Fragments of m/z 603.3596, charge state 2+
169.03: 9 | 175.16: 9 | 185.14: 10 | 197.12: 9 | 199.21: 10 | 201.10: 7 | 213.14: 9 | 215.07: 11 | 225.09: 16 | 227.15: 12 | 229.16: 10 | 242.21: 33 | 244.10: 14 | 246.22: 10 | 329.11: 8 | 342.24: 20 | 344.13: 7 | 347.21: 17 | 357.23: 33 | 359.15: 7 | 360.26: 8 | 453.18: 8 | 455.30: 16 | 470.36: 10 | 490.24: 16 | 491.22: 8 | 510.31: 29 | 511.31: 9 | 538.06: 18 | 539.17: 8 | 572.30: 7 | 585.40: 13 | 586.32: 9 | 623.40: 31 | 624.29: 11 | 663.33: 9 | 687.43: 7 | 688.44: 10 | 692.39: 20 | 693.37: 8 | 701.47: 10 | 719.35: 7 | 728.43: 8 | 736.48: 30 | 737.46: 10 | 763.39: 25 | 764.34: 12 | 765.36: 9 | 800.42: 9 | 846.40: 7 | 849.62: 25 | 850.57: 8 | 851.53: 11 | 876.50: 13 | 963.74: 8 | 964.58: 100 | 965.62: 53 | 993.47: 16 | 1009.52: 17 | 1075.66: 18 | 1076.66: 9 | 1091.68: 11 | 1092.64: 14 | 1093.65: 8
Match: LQDLLIYTVK
Estimated probability: 99%
Next best: none in contention
PTMs: none
Elemental formula: C57H96N12O16
Share of listed intensity explained: 53%
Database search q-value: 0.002
Residues the ladder does not order: V9-K10
Peak assignments: 246.22 -> y2; 347.21 -> y3; 510.31 -> y4; 623.40 -> y5; 736.48 -> y6; 849.62 -> y7; 964.58 -> y8; 1092.64 -> y9; 242.21 -> b2; 357.23 -> b3; 470.36 -> b4; 229.16 -> y2-NH3; 719.35 -> y6-NH3; 1075.66 -> y9-NH3; 225.09 -> b2-NH3; 453.18 -> b4-NH3; 329.11 -> a3; 511.31 -> y4 isotope; 624.29 -> y5 isotope; 737.46 -> y6 isotope; 850.57 -> y7 isotope; 965.62 -> y8 isotope; 1076.66 -> y9-NH3 isotope; 1093.65 -> y9 isotope

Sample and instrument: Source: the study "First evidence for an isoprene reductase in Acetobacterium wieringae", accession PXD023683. Experimental condition: organism: enrichment culture (Acetobacterium wieringae and Comamonas sp.); material: cells; medium: H2/bicarbonate minimal medium; treatment: no isoprene; time: 10 days. The peptides come from proteins digested with trypsin. Fragmentation was carried out by HCD, with Orbitrap Fusion Lumos as the instrument. Fragment tolerance: 0.5 m/z.